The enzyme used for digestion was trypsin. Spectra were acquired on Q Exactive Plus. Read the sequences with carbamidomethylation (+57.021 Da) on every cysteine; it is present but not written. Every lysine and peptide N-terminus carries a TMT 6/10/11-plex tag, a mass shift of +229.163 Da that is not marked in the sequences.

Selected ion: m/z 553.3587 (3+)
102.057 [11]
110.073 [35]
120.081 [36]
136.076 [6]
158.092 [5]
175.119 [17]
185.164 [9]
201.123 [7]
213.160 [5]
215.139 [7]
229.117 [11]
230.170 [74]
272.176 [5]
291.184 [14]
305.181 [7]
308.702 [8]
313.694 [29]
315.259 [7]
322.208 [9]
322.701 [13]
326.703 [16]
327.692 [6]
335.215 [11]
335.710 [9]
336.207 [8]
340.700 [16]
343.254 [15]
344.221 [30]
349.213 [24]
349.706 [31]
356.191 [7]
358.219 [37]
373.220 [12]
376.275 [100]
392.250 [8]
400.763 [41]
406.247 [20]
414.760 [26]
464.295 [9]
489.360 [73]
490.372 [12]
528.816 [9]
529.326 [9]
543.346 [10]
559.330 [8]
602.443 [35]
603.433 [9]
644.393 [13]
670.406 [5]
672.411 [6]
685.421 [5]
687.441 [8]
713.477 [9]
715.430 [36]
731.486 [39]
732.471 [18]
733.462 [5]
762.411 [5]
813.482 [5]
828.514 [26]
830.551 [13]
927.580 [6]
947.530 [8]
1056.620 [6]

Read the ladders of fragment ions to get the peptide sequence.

The 3+ precursor at m/z 553.3587 corresponds to a neutral mass of 1657.054 Da.

Take water plus a proton (19.018) as the start and read the y series from the C-terminus:
y1 376.275: +357.257 = K(+229.16)
y2 489.360: +113.085 = L/I
y3 602.443: +113.083 = L/I
y4 731.486: +129.043 = possibly E
y5 830.551: +99.065 = V
From the last y ion up to MH+: 827.51 = residues left unassigned

From the N-terminus, the b series, with one proton (1.007) as its origin:
b1 343.254: +342.247 = L/I with the terminal +229.16
b3 559.330: +216.076 = a gap (could be D + T, or E + S, in either order)
b4 672.411: +113.081 = L/I
b5 828.514: +156.103 = R
b6 927.580: +99.066 = V
b7 1056.620: +129.040 = possibly E
The gap from the last b ion to the whole peptide (MH+, less water) is 583.43, which corresponds to residues left unassigned

That gives L<216.076>LRV<129.040>LLK; these steps do not settle the rest. L is written for L/I.

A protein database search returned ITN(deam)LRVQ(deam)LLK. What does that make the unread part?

The gap of 216.076 is TN(deam), calculated 216.075.
The gap of 129.040 is Q(deam), calculated 129.043.
The whole peptide comes to 1657.054 Da, against 1657.054 measured.

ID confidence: strong
Marked peaks:
intact tag: 230.170
a1: 315.259
b1: 343.254
y1: 376.275
b5-NH3++: 406.247
b5++: 414.760
b6++: 464.295
y2: 489.360
b7++: 528.816
b3: 559.330
y3: 602.443
b4: 672.411
y4-H2O: 713.477
y4: 731.486
b5: 828.514
y5: 830.551
b6: 927.580
b7: 1056.620